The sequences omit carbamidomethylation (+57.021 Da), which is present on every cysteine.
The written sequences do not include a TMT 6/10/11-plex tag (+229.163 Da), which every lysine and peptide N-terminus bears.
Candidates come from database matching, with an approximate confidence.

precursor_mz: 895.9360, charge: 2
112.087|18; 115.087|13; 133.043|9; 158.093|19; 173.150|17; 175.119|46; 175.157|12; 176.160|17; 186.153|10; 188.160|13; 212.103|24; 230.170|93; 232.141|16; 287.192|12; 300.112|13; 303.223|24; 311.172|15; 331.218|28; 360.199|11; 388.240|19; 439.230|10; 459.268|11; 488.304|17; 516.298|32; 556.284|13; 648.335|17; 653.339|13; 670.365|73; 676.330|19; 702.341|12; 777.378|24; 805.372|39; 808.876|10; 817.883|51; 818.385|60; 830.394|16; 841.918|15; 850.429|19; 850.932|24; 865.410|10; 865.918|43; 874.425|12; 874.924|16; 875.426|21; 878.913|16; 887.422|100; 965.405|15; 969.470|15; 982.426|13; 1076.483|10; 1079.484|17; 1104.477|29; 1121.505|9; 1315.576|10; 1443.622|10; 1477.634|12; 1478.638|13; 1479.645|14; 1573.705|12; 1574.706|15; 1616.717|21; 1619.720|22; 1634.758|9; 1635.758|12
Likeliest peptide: TGQCECRPNVQGR (firm)
Modifications: only the fixed ones
Molecular formula: C67[13C]4H120N25[15N]O24S2
Error: +3.3 ppm
Bond coverage: 11 of 12
Protein match: Laminin subunit alpha-2 (Lama2, Q60675)
Neutral mass: 1789.857 Da
Order taken from the database: P8-N9
Peak identities: 175.119 [y1] | 232.141 [y2] | 360.199 [y3] | 459.268 [y4] | 670.365 [y6] | 331.218 [b1] | 388.240 [b2] | 516.298 [b3] | 676.330 [b4] | 805.372 [b5] | 965.405 [b6] | 1121.505 [b7] | 808.876 [b12²⁺] | 158.093 [y1-NH3] | 556.284 [y5-NH3] | 653.339 [y6-NH3] | 969.470 [y8-NH3] | 1443.622 [y12-NH3] | 1104.477 [b7-NH3] | 1315.576 [b9-NH3] | 303.223 [a1] | 488.304 [a3] | 648.335 [a4] | 777.378 [a5] | 887.422 [p-NH3²⁺] | 212.103 [internal PN] | 311.172 [internal PNV] | 439.230 [internal PNVQ] | 112.087 [R-NH3 immonium] | 133.043 [C(cam) immonium] | 230.170 [tag ion]

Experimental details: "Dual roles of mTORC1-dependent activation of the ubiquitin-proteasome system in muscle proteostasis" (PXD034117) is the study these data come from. Taxon: Mus musculus. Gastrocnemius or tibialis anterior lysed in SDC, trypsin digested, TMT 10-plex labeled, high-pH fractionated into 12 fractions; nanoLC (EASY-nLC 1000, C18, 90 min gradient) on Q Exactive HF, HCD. Sample conditions: material: skeletal muscle. The sample was digested using trypsin. MS used: Q Exactive HF.